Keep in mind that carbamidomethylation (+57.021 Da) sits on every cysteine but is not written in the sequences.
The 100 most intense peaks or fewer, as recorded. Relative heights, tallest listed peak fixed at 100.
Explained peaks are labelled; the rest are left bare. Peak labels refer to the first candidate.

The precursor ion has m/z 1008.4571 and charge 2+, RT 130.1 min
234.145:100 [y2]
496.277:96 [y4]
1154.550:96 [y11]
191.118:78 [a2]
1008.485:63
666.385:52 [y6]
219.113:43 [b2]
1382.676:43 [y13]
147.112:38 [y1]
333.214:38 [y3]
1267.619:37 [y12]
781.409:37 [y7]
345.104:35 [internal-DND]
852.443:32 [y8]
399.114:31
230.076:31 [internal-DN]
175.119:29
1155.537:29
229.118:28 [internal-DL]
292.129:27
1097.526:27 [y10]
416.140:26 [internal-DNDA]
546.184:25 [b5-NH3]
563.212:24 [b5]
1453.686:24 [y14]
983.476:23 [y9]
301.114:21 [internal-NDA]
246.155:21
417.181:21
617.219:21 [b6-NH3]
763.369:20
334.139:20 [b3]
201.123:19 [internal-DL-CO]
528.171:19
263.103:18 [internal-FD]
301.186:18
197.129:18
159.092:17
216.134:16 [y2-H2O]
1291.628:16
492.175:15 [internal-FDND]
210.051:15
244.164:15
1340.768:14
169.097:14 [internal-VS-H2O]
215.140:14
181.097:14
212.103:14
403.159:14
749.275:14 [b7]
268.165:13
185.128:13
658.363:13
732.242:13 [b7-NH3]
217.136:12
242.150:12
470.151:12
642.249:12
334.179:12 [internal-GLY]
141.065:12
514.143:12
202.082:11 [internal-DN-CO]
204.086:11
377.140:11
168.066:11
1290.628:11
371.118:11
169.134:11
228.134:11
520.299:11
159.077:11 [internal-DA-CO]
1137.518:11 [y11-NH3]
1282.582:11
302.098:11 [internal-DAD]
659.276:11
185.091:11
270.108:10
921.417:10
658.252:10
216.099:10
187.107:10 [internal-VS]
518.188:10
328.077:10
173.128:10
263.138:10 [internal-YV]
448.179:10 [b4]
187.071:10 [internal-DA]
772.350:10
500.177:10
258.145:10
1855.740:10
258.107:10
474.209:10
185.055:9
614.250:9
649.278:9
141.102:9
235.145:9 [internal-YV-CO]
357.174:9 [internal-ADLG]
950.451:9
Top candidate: AFDNDADLGNMADGLYVSK (99%)
Calculated monoisotopic mass: 2014.8942 Da
Error: +2.7 ppm
Bond coverage: 16 of 18
Source protein: Serpin domain-containing protein (srp-7, A9Z1L1)
Organism: Caenorhabditis elegans
Neutral mass: 2014.900 Da
Residues the ladder does not order: A1-F2, G14-L15

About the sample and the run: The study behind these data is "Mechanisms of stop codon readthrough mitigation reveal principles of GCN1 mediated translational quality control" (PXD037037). Organisms in this study: Caenorhabditis elegans and Homo sapiens. Proteins were cut into peptides with trypsin. Instrument: Q Exactive HF (fragmentation by HCD).